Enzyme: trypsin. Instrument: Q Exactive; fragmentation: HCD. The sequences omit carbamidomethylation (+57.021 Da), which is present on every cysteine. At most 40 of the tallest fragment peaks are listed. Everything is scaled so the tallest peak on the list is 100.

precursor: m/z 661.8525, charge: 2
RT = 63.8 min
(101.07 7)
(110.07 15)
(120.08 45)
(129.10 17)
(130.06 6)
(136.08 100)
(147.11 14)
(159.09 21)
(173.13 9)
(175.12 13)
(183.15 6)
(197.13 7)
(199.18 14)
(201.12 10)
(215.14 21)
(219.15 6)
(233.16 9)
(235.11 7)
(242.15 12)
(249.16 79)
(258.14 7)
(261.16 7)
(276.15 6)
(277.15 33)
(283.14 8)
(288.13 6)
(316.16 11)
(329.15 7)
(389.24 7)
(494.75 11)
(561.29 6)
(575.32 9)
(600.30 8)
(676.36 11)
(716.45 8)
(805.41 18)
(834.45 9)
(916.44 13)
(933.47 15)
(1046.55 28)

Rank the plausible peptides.
YLLQETWLEK 0.99

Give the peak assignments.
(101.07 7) imm. Q
(110.07 15) ?
(120.08 45) ?
(129.10 17) y1-H2O
(130.06 6) ?
(136.08 100) imm. Y
(147.11 14) y1
(159.09 21) imm. W
(173.13 9) ?
(175.12 13) ?
(183.15 6) ?
(197.13 7) ?
(199.18 14) ?
(201.12 10) ?
(215.14 21) ?
(219.15 6) ?
(233.16 9) ?
(235.11 7) ?
(242.15 12) int(LQ)
(249.16 79) a2
(258.14 7) y2-H2O
(261.16 7) ?
(276.15 6) y2
(277.15 33) b2
(283.14 8) ?
(288.13 6) int(TW)
(316.16 11) ?
(329.15 7) ?
(389.24 7) y3
(494.75 11) ?
(561.29 6) ?
(575.32 9) y4
(600.30 8) ?
(676.36 11) y5
(716.45 8) ?
(805.41 18) y6
(834.45 9) ?
(916.44 13) ?
(933.47 15) y7
(1046.55 28) y8

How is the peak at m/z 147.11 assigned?
m/z 147.11 is identified as y1, representing the last residue (K), charge 1+.

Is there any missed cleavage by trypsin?
No missed sites.

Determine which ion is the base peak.
Ion imm. Y is the peak at m/z 136.08: the immonium ion of tyrosine.

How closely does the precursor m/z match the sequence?
Theory gives m/z 661.8532; the error is then -1.0 ppm.